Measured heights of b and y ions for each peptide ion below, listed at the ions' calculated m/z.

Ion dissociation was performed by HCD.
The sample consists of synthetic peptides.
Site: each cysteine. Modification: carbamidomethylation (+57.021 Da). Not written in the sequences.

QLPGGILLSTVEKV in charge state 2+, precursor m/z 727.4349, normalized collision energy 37
1) 118.086(5) <y1>
2) 242.150(67) <b2>
3) 246.181(87) <y2>
4) 339.203(13) <b3>
5) 375.224(41) <y3>
6) 453.246(3) <b5>
7) 474.292(18) <y4>
8) 575.340(23) <y5>
9) 606.864(31) <y12 2+>
10) 662.372(77) <y6>
11) 679.414(3) <b7>
12) 775.456(51) <y7>
13) 888.540(54) <y8>
14) 1001.624(5) <y9>
15) 1058.646(18) <y10>
16) 1115.667(33) <y11>
17) 1212.720(100) <y12>

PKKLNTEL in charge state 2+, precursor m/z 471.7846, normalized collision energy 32
1) 132.102(54) <y1>
2) 226.155(41) <b2>
3) 261.145(8) <y2>
4) 341.716(27) <b6 2+>
5) 354.250(14) <b3>
6) 362.192(5) <y3>
7) 406.237(100) <b7 2+>
8) 423.258(3) <y7 2+>
9) 467.334(16) <b4>
10) 476.235(3) <y4>
11) 581.377(23) <b5>
12) 589.319(2) <y5>
13) 682.425(20) <b6>
14) 717.414(50) <y6>
15) 811.467(32) <b7>
16) 845.509(60) <y7>

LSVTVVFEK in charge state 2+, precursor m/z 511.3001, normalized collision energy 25
1) 147.113(6) <y1>
2) 201.123(60) <b2>
3) 276.155(5) <y2>
4) 300.192(5) <b3>
5) 401.239(8) <b4>
6) 411.242(17) <y7 2+>
7) 423.224(18) <y3>
8) 500.308(2) <b5>
9) 522.292(27) <y4>
10) 621.361(33) <y5>
11) 722.408(100) <y6>
12) 821.477(92) <y7>
13) 908.509(70) <y8>

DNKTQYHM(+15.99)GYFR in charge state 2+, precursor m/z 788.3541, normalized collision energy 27
1) 175.119(33) <y1>
2) 459.220(39) <b4>
3) 542.272(33) <y4>
4) 587.278(33) <b5>
5) 609.772(50) <y9 2+>
6) 673.819(72) <y10 2+>
7) 689.308(33) <y5>
8) 730.841(100) <y11 2+>
9) 750.342(33) <b6>
10) 826.366(50) <y6>
11) 887.401(39) <b7>
12) 989.430(56) <y7>
13) 1117.488(44) <y8>
14) 1218.536(72) <y9>

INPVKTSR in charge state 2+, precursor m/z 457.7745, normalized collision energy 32
1) 175.119(20) <y1>
2) 228.134(18) <b2>
3) 246.150(2) <y4 2+>
4) 262.151(3) <y2>
5) 295.685(2) <y5 2+>
6) 325.187(2) <b3>
7) 344.211(66) <y6 2+>
8) 363.199(17) <y3>
9) 401.233(19) <y7 2+>
10) 491.294(42) <y4>
11) 590.362(20) <y5>
12) 687.415(100) <y6>
13) 801.458(8) <y7>